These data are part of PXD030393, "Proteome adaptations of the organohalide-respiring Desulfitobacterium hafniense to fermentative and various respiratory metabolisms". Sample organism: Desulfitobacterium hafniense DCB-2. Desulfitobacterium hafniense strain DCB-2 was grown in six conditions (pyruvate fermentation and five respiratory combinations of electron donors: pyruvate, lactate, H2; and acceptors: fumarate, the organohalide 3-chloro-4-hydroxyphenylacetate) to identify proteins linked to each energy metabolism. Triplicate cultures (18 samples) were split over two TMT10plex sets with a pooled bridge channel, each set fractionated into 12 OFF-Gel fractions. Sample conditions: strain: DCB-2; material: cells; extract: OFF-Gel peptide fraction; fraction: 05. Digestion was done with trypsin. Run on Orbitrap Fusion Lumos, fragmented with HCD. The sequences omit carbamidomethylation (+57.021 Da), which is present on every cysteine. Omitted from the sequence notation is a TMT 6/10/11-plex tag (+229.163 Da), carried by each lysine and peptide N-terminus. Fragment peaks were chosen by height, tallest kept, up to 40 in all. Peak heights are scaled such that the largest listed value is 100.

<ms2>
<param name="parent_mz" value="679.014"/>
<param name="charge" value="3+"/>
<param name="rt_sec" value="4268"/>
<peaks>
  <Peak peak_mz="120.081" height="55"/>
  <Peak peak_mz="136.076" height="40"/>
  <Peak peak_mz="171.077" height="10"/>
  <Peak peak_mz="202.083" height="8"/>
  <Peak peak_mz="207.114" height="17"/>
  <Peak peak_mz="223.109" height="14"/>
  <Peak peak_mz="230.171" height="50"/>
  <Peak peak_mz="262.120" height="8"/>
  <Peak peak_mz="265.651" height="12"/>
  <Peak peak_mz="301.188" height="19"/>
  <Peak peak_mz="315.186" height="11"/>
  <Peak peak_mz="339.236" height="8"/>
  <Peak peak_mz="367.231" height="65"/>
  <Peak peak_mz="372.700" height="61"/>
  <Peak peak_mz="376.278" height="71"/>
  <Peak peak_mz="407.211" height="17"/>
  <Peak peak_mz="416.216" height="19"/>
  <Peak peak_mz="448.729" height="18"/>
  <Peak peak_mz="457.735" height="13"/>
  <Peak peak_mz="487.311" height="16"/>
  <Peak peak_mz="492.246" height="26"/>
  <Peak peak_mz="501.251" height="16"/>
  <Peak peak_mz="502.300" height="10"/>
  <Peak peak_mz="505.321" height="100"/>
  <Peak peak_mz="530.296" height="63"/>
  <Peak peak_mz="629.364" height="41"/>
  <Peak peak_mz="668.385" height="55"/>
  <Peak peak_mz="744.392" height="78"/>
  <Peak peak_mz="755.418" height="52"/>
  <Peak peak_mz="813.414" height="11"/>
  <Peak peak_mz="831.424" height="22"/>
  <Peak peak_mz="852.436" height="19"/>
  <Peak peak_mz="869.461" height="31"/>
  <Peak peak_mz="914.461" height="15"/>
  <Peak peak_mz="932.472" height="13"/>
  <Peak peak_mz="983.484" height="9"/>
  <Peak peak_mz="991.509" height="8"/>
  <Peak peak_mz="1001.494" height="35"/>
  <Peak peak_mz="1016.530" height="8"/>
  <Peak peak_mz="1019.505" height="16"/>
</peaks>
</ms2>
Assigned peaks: 376.278 -> y1 | 505.321 -> y2 | 668.385 -> y3 | 755.418 -> y4 | 869.461 -> y5 | 1016.530 -> y6 | 367.231 -> b1 | 530.296 -> b2 | 265.651 -> b2 2+ | 629.364 -> b3 | 315.186 -> b3 2+ | 744.392 -> b4 | 372.700 -> b4 2+ | 831.424 -> b5 | 416.216 -> b5 2+ | 932.472 -> b6 | 1019.505 -> b7 | 487.311 -> y2-H2O | 852.436 -> y5-NH3 | 813.414 -> b5-H2O | 407.211 -> b5-H2O 2+ | 914.461 -> b6-H2O | 457.735 -> b6-H2O 2+ | 1001.494 -> b7-H2O | 501.251 -> b7-H2O 2+ | 339.236 -> a1 | 502.300 -> a2 | 991.509 -> a7 | 202.083 -> NS internal | 262.120 -> FN internal | 120.081 -> imm(F) | 136.076 -> imm(Y) | 230.171 -> cleaved tag
Best match: HYVDSTSFNSYEK - 99%
Matched intensity: 90%
From protein: Aromatic acid exporter family member 1 (Dhaf_2854, B8FXF8)
Taxon: Desulfitobacterium hafniense
Residues the ladder does not order: none